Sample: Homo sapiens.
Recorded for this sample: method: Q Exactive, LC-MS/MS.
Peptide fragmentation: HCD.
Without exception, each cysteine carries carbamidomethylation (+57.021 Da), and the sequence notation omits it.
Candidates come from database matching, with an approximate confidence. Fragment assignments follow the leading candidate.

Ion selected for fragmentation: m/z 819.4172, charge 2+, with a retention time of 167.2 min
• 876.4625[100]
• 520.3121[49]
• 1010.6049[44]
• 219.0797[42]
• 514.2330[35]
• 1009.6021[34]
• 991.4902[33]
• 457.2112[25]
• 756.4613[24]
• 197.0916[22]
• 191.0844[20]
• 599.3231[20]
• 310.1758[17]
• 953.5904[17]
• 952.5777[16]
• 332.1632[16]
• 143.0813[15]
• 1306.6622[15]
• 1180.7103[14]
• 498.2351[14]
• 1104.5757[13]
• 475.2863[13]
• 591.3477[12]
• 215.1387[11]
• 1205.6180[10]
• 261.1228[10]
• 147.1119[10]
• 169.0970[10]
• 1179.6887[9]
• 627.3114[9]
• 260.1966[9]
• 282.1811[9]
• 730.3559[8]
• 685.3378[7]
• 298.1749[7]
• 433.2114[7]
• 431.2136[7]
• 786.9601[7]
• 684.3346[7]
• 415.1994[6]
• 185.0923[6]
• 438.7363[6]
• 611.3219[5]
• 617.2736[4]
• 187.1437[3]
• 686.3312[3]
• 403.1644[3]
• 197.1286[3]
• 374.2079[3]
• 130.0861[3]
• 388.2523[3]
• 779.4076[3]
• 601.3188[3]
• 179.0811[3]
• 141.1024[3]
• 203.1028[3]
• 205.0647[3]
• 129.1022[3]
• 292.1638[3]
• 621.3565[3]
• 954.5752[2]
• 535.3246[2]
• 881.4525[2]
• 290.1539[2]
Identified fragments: y1 +K at 147.1119, y2 +I at 260.1966, y4 +PY at 520.3121, y5 +A at 591.3477, y7 +GM at 779.4076, y8 +P at 876.4625, y8++ at 438.7363, y9 +D at 991.4902, y10 +L at 1104.5757, y11 +T at 1205.6180, y12 +T at 1306.6622, b2 +SM at 219.0797, b3 +I at 332.1632, b4 +T at 433.2114, y1-H2O at 129.1022, y1-NH3 at 130.0861, b4-H2O at 415.1994, a2 at 191.0844, int. AP-CO at 141.1024, int. AP at 169.0970, int. TT-H2O at 185.0923, int. IT-CO at 187.1437, int. IT-H2O at 197.1286, int. TT at 203.1028, int. IT at 215.1387, int. PY at 261.1228, int. PYI at 374.2079, int. TTLD at 431.2136, int. PGMAPY at 617.2736
Possible peptides:
#1 SMITTLDPGMAPYIK	99%
Mods: none; Calculated monoisotopic mass: 1636.8205 Da; Precursor mass error: -0.4 ppm; Bonds covered: 11 of 14; Source protein: Protein PRRC1 (PRRC1, Q96M27); Residues: 239-253; Precursor neutral mass: 1636.820 Da; Stretches of unproven order: S1-M2, G9-M10, P12-Y13